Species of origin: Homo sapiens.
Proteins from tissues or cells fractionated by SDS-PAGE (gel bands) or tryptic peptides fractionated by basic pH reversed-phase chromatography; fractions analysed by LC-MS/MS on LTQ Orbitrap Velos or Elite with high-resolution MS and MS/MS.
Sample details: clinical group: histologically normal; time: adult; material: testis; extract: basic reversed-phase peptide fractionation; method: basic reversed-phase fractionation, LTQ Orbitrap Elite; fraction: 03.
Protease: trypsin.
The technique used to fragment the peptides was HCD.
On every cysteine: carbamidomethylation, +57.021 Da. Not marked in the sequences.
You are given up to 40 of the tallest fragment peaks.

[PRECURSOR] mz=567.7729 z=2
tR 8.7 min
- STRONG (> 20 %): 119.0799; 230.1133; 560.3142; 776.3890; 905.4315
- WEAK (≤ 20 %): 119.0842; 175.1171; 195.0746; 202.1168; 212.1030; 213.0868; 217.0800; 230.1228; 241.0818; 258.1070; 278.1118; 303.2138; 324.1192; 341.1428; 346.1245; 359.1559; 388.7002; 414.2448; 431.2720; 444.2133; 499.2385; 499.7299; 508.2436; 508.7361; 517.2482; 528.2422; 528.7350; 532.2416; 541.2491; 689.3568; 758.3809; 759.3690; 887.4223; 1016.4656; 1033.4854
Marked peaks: y1 +R (175.1171), y2 +K (303.2138), y3 +Q (431.2720), y4 +E (560.3142), y5 +E (689.3568), y6 +S (776.3890), y6^2 (388.7002), y7 +E (905.4315), y8 +Q (1033.4854), y8^2 (517.2482), b2 +TQ (230.1133), b3 +E (359.1559), y3-NH3 (414.2448), y6-H2O (758.3809), y6-NH3 (759.3690), y7-H2O (887.4223), y7-H2O^2 (444.2133), y8-NH3 (1016.4656), y8-H2O^2 (508.2436), y8-NH3^2 (508.7361), b2-H2O (212.1030), b2-NH3 (213.0868), b3-H2O (341.1428), a2 (202.1168), int(ES) (217.0800), int(QE) (258.1070), int(ESE) (346.1245)
Assignment: TQESEEQKR (near certain, 99%)
Formula: C44H75N15O20; Backbone bonds with an ion: 8 of 8; From protein: Glutamate dehydrogenase 2, mitochondrial (GLUD2, P49448); Position in protein: 91-99; Stretches of unproven order: none